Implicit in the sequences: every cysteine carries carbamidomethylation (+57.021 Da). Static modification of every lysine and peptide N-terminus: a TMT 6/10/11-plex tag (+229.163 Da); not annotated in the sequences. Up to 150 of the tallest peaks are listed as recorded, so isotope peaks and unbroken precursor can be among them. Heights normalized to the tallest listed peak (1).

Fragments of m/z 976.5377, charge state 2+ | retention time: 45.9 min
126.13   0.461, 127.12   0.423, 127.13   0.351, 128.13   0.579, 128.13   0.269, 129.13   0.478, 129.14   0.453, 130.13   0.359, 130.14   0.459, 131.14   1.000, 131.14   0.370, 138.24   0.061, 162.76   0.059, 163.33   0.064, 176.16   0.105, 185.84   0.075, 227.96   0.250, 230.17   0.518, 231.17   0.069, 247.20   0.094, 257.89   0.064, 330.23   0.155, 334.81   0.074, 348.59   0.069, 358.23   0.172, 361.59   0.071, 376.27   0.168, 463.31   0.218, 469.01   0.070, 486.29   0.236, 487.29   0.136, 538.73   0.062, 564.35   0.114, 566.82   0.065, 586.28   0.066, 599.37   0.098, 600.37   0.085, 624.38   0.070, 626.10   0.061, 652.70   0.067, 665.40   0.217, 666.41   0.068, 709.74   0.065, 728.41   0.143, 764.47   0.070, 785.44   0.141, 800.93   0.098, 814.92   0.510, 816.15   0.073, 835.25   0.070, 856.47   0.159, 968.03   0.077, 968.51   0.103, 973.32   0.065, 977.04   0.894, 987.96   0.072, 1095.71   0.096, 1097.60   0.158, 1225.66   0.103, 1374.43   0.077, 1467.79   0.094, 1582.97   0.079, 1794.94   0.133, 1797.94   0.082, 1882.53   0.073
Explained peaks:
131.14 tag reporter
128.13 tag reporter
230.17 cleaved tag
129.13 tag reporter
126.13 tag reporter
130.14 tag reporter
129.14 tag reporter
127.12 tag reporter
131.14 tag reporter
130.13 tag reporter
127.13 tag reporter
128.13 tag reporter
486.29 b2
463.31 y2
665.40 y4
358.23 b1
376.27 y1
856.47 b6
330.23 a1
728.41 b4
785.44 b5
487.29 b2 iso1
564.35 y3
599.37 b3
764.47 y5
231.17 cleaved tag iso1
666.41 y4 iso1
Candidates, best first:
#1 QQLEGAGTSSVTTSK [firm]
Calculated monoisotopic mass: 1951.0628 Da
Error: -1.0 ppm
Intensity explained: 64%
Protein: IGF-II mRNA-binding protein, isoform L (Imp, M9NF14)
Observed mass: 1951.061 Da

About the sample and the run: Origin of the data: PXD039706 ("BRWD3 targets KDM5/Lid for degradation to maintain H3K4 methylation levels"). The sample was taken from Drosophila melanogaster. Experimental condition: material: embryos; time: 18-24 h after egg laying; extract: anti-HA immunoprecipitation; mixed conditions: BRWD3-HA IP and Oregon-R control IP, 3 replicates each. The peptides come from proteins digested with trypsin. Spectra were recorded on Orbitrap Fusion using HCD fragmentation.